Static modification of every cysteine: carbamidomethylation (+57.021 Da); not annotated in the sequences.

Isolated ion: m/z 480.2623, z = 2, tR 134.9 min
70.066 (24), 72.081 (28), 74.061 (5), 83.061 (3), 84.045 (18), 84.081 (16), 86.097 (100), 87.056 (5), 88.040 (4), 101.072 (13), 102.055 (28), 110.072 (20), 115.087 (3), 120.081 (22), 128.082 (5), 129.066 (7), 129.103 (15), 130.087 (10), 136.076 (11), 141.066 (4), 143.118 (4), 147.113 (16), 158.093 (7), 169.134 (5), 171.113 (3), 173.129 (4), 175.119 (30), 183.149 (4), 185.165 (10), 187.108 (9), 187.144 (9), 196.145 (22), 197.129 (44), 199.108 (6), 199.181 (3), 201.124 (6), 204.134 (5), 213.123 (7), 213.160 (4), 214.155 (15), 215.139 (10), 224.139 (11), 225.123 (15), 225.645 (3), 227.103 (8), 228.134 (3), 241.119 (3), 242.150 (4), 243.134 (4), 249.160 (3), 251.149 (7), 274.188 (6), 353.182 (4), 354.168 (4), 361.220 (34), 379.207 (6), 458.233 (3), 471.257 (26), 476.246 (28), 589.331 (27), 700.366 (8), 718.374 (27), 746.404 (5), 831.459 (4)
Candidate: QLELDSVR [confident]
Modifications: none
Cleavages seen: 7 of 7
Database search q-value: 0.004
Source protein: Paramyosin (unc-15, P10567)
Protein positions: 264-271
Protein's organism: Caenorhabditis elegans
Observed mass: 958.510 Da
Peak labels: 72.081 is immonium V, 84.045 is immonium E-H2O, 86.097 is immonium L/I, 88.040 is immonium D, 101.072 is a1+, 102.055 is immonium E, 158.093 is y1-NH3+, 175.119 is y1+, 187.108 is int(SV), 214.155 is a2+, 215.139 is int(LE-CO), 224.139 is b2-H2O+, 225.123 is b2-NH3+, 242.150 is b2+, 243.134 is int(LE), 274.188 is y2+, 353.182 is b3-H2O+, 354.168 is b3-NH3+, 361.220 is y3+, 458.233 is y4-H2O+, 471.257 is precursor-H2O++, 476.246 is y4+, 589.331 is y5+, 700.366 is y6-H2O+, 718.374 is y6+, 831.459 is y7+

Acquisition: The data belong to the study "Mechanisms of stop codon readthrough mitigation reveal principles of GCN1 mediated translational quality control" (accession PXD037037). The study covers Caenorhabditis elegans and Homo sapiens. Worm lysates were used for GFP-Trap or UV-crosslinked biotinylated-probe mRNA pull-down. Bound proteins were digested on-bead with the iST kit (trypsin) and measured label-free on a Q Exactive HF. Protease: trypsin. MS/MS on Q Exactive HF, fragmentation by HCD.